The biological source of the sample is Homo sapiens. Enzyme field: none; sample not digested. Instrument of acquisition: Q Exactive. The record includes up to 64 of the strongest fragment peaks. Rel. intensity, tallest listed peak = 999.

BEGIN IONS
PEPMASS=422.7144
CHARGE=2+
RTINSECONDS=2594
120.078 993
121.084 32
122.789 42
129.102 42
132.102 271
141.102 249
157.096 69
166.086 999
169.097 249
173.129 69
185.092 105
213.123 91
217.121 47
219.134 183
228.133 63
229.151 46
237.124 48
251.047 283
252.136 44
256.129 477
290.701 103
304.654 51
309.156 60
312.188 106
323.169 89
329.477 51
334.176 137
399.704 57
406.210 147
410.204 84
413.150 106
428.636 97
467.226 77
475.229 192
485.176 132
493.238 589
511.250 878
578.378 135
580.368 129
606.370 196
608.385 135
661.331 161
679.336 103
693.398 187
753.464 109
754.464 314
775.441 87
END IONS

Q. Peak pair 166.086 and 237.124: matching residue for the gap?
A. They sit 71.038 apart, and that matches alanine (A) (residue mass 71.037).

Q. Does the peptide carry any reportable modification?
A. No, none.

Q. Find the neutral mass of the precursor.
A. 843.414 Da, i.e. (m/z − 1.00728) × 2.

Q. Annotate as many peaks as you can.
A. 141.102 int PA-CO, 157.096 a_2, 166.086 y_1, 169.097 int PA, 185.092 b_2, 228.133 a_3, 237.124 y_2, 256.129 b_3, 323.169 int PAPG, 334.176 y_3, 410.204 b_5, 493.238 b_6-H2O, 511.250 b_6, 661.331 b_8-H2O, 679.336 b_8

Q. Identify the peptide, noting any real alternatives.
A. SPAPGTPAF
Match confidence: 99%
Other possibilities: -

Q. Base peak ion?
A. m/z 166.086 corresponds to y_1, i.e. the last residue (F), charge 1+.

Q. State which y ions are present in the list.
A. y1, y2 and y3.

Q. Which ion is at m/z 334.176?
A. The peak at m/z 334.176 is the ion y_3, which here means the last 3 residues (PAF), charge 1+.